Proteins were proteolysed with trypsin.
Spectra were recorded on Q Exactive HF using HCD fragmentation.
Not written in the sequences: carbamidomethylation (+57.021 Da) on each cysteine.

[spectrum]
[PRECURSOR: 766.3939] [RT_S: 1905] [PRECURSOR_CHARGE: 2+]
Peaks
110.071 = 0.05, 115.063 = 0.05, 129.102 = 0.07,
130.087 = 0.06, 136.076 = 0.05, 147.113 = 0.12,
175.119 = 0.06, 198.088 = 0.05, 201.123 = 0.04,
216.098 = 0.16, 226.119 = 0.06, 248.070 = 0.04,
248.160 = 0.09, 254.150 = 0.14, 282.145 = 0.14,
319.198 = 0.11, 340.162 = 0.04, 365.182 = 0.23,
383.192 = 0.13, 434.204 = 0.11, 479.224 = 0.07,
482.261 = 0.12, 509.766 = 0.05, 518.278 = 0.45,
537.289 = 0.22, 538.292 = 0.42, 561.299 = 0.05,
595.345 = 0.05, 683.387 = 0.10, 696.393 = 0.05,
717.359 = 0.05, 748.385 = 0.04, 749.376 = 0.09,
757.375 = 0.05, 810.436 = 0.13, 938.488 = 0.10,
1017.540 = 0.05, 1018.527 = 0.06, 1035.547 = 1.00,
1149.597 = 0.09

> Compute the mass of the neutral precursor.
A neutral mass of 1530.773 Da follows from (m/z − 1.00728) × 2.

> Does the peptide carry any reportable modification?
Yes; cyclisation to pyroglutamate on the N-terminus.

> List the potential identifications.
[Gln->pyro-Glu]-QAVTNPQNTLYATK (secure)

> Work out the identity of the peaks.
- 147.113: y1
- 248.160: y2
- 319.198: y3
- 482.261: y4
- 595.345: y5
- 696.393: y6
- 810.436: y7
- 938.488: y8
- 1035.547: y9
- 518.278: y9²⁺
- 1149.597: y10
- 282.145: b3
- 383.192: b4
- 129.102: y1-H2O
- 130.087: y1-NH3
- 1017.540: y9-H2O
- 1018.527: y9-NH3
- 509.766: y9-NH3²⁺
- 365.182: b4-H2O
- 479.224: b5-H2O
- 254.150: a3
- 198.088: TN-H2O internal
- 201.123: VT internal
- 216.098: TN internal
- 226.119: PQ internal
- 340.162: NPQ internal
- 717.359: PQNTLY internal
- 136.076: Imm-Y

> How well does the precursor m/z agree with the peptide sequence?
The error is +3.5 ppm, given a calculated m/z of 766.3912.

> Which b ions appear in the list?
b3 and b4.